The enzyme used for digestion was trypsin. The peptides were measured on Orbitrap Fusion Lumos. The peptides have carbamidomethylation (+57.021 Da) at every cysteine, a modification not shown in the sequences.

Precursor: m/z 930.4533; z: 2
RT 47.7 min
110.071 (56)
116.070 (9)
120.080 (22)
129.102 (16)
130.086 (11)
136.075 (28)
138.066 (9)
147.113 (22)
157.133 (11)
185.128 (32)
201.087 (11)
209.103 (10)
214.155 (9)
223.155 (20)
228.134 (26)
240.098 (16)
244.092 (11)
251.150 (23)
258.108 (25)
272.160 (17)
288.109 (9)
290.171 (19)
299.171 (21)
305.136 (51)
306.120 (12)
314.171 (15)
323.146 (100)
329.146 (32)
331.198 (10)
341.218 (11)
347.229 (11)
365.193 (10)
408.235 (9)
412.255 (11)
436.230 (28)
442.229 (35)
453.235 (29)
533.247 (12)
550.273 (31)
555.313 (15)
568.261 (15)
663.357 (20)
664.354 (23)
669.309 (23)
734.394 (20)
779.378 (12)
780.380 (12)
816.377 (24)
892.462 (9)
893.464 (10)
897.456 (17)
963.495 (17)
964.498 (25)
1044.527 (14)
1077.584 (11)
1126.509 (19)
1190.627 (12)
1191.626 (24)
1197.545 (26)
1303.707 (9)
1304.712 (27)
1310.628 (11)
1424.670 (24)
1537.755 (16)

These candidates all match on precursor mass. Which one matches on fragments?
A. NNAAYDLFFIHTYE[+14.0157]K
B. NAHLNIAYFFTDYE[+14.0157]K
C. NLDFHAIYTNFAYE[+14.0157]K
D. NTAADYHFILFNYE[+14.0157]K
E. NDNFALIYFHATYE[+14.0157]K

Chosen: B (NAHLNIAYFFTDYE[+14.0157]K).

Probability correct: 90%
Annotation: {"323.146": "b3", "110.071": "imm(H)", "305.136": "b3-18", "185.128": "IA internal", "550.273": "b5", "453.235": "y3", "136.075": "imm(Y)", "436.230": "b4", "228.134": "LN internal", "1197.545": "y9", "1424.670": "y11", "816.377": "y6", "251.150": "HL internal", "669.309": "y5", "147.113": "y1", "120.080": "imm(F)", "299.171": "NIA internal", "663.357": "b6", "734.394": "b7", "223.155": "HL-28 internal", "1126.509": "y8", "290.171": "y2", "897.456": "b8", "272.160": "y2-18", "1537.755": "y12", "129.102": "y1-18", "568.261": "y4", "1044.527": "b9", "306.120": "b3-17", "533.247": "b5-17", "157.133": "IA-28 internal", "341.218": "LNI internal", "130.086": "y1-17", "412.255": "LNIA internal", "1310.628": "y10", "209.103": "AH internal", "365.193": "HLN internal", "408.235": "a4"}